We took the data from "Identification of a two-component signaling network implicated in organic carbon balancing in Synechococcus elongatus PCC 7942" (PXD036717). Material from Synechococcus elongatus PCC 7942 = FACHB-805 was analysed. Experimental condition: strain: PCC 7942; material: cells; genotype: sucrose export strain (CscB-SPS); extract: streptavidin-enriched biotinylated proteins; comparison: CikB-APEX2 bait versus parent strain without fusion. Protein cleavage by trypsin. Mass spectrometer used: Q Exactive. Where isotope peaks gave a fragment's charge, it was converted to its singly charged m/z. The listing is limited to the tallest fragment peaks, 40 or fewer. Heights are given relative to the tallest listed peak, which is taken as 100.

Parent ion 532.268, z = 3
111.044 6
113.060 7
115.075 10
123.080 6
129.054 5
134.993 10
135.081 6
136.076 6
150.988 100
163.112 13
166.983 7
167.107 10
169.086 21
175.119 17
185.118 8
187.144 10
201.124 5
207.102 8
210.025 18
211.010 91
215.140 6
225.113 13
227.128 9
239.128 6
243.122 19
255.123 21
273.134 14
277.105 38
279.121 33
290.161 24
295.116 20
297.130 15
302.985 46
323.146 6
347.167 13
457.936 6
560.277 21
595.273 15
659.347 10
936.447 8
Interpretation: APAPEEPPFVNVGDR (confidence 90%)
Modifications: none
Formula: C71H107N19O23
Calculated monoisotopic mass: 1593.7787 Da
Bond coverage: 5 of 14
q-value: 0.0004
Protein match: Biotin carboxyl carrier protein of acetyl-CoA carboxylase (accB, Q54761)
Location: 94-108
Taxon: Synechococcus elongatus
Fragment matches:
111.044 6 ?
113.060 7 ?
115.075 10 ?
123.080 6 ?
129.054 5 ?
134.993 10 ?
135.081 6 ?
136.076 6 ?
150.988 100 ?
163.112 13 ?
166.983 7 ?
167.107 10 ?
169.086 21 ?
175.119 17 y1
185.118 8 ?
187.144 10 ?
201.124 5 ?
207.102 8 ?
210.025 18 ?
211.010 91 ?
215.140 6 ?
225.113 13 ?
227.128 9 ?
239.128 6 ?
243.122 19 ?
255.123 21 ?
273.134 14 ?
277.105 38 ?
279.121 33 ?
290.161 24 ?
295.116 20 ?
297.130 15 ?
302.985 46 ?
323.146 6 ?
347.167 13 y3
457.936 6 ?
560.277 21 y5
595.273 15 b6
659.347 10 y6
936.447 8 b9